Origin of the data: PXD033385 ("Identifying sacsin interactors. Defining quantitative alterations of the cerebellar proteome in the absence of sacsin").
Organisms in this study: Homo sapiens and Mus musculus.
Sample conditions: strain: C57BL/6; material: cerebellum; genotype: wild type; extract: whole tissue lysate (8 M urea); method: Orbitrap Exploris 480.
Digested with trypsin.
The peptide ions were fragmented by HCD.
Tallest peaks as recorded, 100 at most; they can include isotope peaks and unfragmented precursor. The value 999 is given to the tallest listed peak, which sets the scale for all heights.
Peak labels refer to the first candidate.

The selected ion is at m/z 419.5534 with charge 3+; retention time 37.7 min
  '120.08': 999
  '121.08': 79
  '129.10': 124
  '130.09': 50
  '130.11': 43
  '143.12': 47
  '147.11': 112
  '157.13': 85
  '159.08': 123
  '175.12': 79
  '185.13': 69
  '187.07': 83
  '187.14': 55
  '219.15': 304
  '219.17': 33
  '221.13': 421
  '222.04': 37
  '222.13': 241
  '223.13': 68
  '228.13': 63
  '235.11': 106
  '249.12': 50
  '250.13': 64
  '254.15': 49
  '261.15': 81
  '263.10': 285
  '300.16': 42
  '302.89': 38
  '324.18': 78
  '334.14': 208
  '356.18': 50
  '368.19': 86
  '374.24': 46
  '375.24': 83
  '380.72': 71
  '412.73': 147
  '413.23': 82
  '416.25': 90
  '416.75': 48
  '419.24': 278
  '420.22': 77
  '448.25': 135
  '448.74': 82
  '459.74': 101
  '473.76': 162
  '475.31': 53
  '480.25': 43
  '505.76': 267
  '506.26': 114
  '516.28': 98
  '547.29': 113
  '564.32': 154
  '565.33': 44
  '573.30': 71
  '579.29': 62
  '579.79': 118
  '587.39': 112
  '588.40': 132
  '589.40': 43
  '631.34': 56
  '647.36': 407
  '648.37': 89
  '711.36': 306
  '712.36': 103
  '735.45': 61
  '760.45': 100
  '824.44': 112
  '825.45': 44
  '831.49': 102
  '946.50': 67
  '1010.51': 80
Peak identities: 120.08 (Imm-F) | 121.08 (Imm-F iso1) | 129.10 (y1-H2O) | 130.09 (y1-NH3) | 147.11 (y1) | 157.13 (AI-CO internal) | 159.08 (DA-CO internal) | 185.13 (AI internal) | 187.07 (DA internal) | 219.15 (a2) | 235.11 (FD-CO internal) | 263.10 (FD internal) | 300.16 (DAI internal) | 324.18 (y5-CH4SO^2) | 334.14 (FDA internal) | 356.18 (y5^2) | 380.72 (y6-CH4SO^2) | 412.73 (y6^2) | 413.23 (y6^2 iso1) | 416.25 (y7-CH4SO^2) | 416.75 (y7-CH4SO^2 iso1) | 448.25 (y7^2) | 448.74 (y7^2 iso1) | 473.76 (y8-CH4SO^2) | 505.76 (y8^2) | 506.26 (y8^2 iso1) | 547.29 (y4-NH3) | 564.32 (y4) | 565.33 (y4 iso1) | 579.29 (y9^2) | 647.36 (y5-CH4SO) | 648.37 (y5-CH4SO iso1) | 711.36 (y5) | 712.36 (y5 iso1) | 760.45 (y6-CH4SO) | 824.44 (y6) | 825.45 (y6 iso1) | 831.49 (y7-CH4SO) | 1010.51 (y8)
Matches:
- VFDAIM(ox)NFRK, confident
Calculated mass: 1255.6383 Da
Error: +0.0 ppm
Backbone bonds with an ion: 7 of 9
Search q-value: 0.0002
Protein match: Elongation factor 2 (Eef2, P58252)
Residues: 300-309
Taxon: Mus musculus
Neutral mass: 1255.638 Da
Stretches of unproven order: N7-R9